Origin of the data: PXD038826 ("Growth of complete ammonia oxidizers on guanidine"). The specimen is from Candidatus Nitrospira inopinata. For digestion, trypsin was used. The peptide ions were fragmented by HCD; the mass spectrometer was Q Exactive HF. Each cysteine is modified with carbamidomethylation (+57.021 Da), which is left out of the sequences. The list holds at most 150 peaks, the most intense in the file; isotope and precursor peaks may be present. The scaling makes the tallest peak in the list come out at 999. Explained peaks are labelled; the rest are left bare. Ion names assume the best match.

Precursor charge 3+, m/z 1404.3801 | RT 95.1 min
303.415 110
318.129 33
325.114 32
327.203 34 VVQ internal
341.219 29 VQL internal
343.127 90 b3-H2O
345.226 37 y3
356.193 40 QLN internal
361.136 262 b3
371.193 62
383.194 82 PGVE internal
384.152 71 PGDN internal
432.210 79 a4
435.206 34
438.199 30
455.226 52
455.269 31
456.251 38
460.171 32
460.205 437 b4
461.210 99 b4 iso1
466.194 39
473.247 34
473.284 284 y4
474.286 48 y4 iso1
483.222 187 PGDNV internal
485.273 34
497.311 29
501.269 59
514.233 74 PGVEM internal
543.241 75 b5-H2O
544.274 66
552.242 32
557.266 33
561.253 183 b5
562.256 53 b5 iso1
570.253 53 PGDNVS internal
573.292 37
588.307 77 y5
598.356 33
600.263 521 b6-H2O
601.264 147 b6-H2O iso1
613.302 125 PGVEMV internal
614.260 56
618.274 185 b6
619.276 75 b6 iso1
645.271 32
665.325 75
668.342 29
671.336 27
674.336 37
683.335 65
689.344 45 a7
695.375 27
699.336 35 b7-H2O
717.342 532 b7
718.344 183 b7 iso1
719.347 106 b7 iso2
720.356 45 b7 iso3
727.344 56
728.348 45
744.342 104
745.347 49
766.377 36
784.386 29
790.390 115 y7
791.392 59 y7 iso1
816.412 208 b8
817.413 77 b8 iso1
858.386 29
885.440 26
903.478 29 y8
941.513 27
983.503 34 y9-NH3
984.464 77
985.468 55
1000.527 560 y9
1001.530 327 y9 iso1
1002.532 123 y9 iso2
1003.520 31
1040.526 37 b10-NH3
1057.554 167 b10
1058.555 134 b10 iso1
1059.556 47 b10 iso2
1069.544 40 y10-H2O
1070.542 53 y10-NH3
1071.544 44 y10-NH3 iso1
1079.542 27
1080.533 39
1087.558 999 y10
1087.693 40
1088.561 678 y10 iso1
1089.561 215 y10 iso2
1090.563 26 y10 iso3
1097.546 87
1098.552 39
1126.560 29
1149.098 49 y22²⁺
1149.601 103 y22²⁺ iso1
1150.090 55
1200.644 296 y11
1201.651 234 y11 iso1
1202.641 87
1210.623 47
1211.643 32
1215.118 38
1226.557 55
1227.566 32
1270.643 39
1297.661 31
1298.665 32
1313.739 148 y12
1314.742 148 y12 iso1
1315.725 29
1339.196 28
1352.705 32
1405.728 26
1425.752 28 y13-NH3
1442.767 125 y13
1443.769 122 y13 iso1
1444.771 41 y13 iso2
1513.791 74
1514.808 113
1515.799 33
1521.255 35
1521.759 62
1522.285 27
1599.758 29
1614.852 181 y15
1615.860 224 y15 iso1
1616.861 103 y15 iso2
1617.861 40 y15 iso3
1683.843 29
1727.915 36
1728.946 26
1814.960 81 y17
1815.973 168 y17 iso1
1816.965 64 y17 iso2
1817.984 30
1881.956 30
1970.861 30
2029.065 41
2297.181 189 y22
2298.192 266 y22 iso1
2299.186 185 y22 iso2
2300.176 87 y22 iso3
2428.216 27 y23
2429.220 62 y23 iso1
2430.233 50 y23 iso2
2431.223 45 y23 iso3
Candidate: (carb)-TTDVTGVVQLNPGVEMVMPGDNVSITAELISPIAMDQGLR (0.90)
Calculated monoisotopic mass: 4210.0960 Da; Precursor error: +5.3 ppm; Backbone bonds with an ion: 21 of 39; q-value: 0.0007; Protein match: Elongation factor Tu (tufB, A0A0S4KU72); Protein's organism: Candidatus Nitrospira; Neutral mass: 4210.118 Da